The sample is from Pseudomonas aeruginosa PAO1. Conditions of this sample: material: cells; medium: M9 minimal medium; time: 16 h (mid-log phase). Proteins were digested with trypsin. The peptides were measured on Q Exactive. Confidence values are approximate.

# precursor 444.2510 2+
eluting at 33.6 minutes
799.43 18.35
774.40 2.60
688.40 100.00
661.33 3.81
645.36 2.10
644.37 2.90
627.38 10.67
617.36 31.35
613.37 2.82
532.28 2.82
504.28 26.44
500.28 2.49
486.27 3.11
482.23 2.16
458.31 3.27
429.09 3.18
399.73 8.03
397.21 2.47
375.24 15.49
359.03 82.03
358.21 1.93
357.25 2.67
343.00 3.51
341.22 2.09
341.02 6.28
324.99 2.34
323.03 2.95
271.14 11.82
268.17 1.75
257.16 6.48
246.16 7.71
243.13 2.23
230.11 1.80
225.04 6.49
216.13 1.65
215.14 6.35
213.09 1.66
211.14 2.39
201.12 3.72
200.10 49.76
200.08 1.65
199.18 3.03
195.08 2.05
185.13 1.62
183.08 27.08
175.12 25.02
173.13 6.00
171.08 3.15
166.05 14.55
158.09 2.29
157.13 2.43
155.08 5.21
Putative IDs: {"AQAIETVR": "99%"}
PTMs: none
Chemical formula: C37H66N12O13
Theoretical neutral mass: 886.4872 Da
Precursor mass error: +0.2 ppm
Protein match: Glucans biosynthesis glucosyltransferase H (opgH, Q9HUA6)
Residues whose order the peaks leave open: A1-Q2, T6-V7
Labelled peaks: {"y6": 688.40, "b2": 200.10, "y5": 617.36, "b2-NH3": 183.08, "y4": 504.28, "y1": 175.12, "y7-NH3": 799.43, "y3": 375.24, "b3": 271.14, "y7-H2O 2+": 399.73, "y2-NH3": 257.16, "internal-IE-CO": 215.14, "internal-TV-CO": 173.13, "internal-TV": 201.12, "y4-H2O": 486.27, "internal-AI-CO": 157.13, "y1-NH3": 158.09, "internal-IE": 243.13, "y3-NH3": 358.21, "internal-AI": 185.13}